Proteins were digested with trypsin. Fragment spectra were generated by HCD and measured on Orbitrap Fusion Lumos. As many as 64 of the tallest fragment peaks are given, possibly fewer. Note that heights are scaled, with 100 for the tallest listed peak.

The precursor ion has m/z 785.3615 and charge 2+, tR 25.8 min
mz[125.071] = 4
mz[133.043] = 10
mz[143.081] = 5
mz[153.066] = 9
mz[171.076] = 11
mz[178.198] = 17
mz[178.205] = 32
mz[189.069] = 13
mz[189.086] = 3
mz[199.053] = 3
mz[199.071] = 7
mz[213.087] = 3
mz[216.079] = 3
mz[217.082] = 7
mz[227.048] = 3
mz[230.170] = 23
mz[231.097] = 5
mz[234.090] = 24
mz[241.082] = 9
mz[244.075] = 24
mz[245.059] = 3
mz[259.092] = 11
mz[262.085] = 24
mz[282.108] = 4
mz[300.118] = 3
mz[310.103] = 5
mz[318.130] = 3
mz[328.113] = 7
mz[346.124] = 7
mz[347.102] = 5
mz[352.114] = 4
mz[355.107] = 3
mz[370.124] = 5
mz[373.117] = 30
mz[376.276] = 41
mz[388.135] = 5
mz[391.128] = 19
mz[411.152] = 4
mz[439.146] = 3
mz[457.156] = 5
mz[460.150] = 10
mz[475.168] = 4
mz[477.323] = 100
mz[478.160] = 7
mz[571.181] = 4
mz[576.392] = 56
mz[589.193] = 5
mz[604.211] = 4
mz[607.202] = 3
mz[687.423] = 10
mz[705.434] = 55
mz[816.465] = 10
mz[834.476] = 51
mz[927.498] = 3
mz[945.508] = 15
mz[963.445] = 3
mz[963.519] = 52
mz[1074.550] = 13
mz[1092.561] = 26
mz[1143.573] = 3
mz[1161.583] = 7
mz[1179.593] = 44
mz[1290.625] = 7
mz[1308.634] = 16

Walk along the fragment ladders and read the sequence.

At charge 2+, a precursor m/z of 785.3615 gives a neutral mass of 1568.708 Da.

The y-ion series, read from the C-terminus, with a start of 19.018 (water plus a proton):
y1 376.276: +357.258 = K(+229.16)
y2 477.323: +101.047 = T
y3 576.392: +99.069 = V
y4 705.434: +129.042 = E
y5 834.476: +129.042 = E
y6 963.519: +129.043 = E
y7 1092.561: +129.042 = E
y8 1179.593: +87.032 = S
y9 1308.634: +129.041 = E
Step from the final y ion to the whole peptide (MH+): 261.08 = a gap consistent with C(+57.02) + T, or M(+15.99) + N

We read the b series from the N-terminus, starting from a proton (1.007):
b2 262.085: +261.078 = a gap consistent with C(+57.02) + T, or M(+15.99) + N
b3 391.128: +129.043 = E
b4 478.160: +87.032 = S
b5 607.202: +129.042 = E

Combined: <gap 261.078>ESEEEEVTK[TMT6plex]. These steps give only the mass of each gap.

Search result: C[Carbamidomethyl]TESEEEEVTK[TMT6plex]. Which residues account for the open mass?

The gap of 261.078 is C[Carbamidomethyl]T, calculated 261.078.
Its calculated mass is 1568.708 Da, and the precursor gives 1568.708.

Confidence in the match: secure
Assignments:
477.32  y2
576.39  y3
705.43  y4
963.52  y6
834.48  y5
1179.59  y8
376.28  y1
373.12  b3-H2O
1092.56  y7
244.08  b2-H2O
234.09  a2
262.09  b2
230.17  cleaved tag
391.13  b3
1308.63  y9
945.51  y6-H2O
1074.55  y7-H2O
259.09  int(EE)
816.47  y5-H2O
687.42  y4-H2O
460.15  b4-H2O
133.04  a1
241.08  int(EE-H2O)
1161.58  y8-H2O
217.08  int(ES)
346.12  int(ESE)
328.11  int(ESE-H2O)
478.16  b4
199.07  int(ES-H2O)
1290.63  y9-H2O
231.10  int(TE)
388.14  int(EEE)
370.12  int(EEE-H2O)
589.19  b5-H2O
475.17  int(ESEE)
213.09  int(TE-H2O)
189.09  int(ES-CO)
318.13  int(TES)
607.20  b5
300.12  int(TES-H2O)